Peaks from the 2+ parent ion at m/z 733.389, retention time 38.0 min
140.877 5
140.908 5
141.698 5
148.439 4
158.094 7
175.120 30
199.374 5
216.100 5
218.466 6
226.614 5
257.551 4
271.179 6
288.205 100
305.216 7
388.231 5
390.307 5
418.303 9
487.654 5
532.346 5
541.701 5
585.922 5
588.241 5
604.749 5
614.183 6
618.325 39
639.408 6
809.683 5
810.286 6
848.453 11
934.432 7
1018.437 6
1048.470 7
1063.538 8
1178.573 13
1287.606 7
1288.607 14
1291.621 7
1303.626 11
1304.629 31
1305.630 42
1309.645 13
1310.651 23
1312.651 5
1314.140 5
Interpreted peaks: 175.12 = y1 +R, 288.21 = y2 +I, 618.33 = y5 +SQD, 934.43 = y8 +NSD, 1048.47 = y9 +N, 418.30 = b1 +(tmtpro)-L, 532.35 = b2 +N, 848.45 = b5 +NSD, 1063.54 = b7 +SQ, 1178.57 = b8 +D, 158.09 = y1-NH3, 271.18 = y2-NH3, 390.31 = a1, 216.10 = internal-SQ, 305.22 = cleaved tag
Interpretation: (tmtpro)-LNNSDSQDIR
Posterior probability: 99%
Calculated mass: 1464.7493 Da | Bonds covered: 6 of 9 | Protein's organism: Mus musculus

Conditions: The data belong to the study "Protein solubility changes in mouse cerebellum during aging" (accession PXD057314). The sample derives from Mus musculus. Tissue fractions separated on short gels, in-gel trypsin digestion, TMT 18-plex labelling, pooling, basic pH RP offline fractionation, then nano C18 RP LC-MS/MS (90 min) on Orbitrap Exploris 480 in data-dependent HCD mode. Protein digestion was performed with trypsin. For these measurements the instrument was Orbitrap Exploris 480 and fragmentation was done by HCD.